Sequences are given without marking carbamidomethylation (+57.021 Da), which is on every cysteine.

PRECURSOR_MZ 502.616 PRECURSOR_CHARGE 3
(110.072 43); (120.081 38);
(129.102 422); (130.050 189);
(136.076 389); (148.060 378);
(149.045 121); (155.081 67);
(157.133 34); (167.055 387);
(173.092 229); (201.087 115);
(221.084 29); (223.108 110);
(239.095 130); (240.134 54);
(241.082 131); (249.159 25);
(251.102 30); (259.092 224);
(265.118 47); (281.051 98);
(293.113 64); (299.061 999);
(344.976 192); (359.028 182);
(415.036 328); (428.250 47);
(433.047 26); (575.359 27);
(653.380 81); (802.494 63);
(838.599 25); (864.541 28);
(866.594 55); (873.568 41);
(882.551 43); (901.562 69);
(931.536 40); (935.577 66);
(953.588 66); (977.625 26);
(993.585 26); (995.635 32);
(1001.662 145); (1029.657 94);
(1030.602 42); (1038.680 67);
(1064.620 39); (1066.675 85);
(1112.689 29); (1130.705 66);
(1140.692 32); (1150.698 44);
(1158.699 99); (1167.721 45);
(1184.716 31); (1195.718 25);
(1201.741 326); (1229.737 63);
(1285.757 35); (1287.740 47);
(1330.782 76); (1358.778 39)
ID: AEKVARVKALYEE (prob. 99%)
Modifications: none; Formula: C67H112N18O21; Calculated monoisotopic mass: 1504.8249 Da; From protein: Farnesyl pyrophosphate synthase (FDPS, P14324); Residues: 361-373; Precursor neutral mass: 1504.826 Da; Stretches of unproven order: A1-E2, K3-V4, A5-K8
Peak identities: 130.050 -> y1-H2O, 136.076 -> immonium Y, 148.060 -> y1, 173.092 -> a2, 201.087 -> b2, 259.092 -> y2-H2O, 428.250 -> b4, 653.380 -> y11²⁺, 864.541 -> b8-H2O, 882.551 -> b8, 935.577 -> b9-H2O, 953.588 -> b9, 1038.680 -> a10, 1066.675 -> b10, 1201.741 -> a11, 1229.737 -> b11, 1287.740 -> y11-H2O, 1330.782 -> a12, 1358.778 -> b12

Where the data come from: In terms of species, the sample is from Homo sapiens. Protein cleavage by Glu-C. Instrument for these spectra: Q Exactive. The peak lists were processed by MaxQuant, which moves fragments of known charge to their 1+ m/z.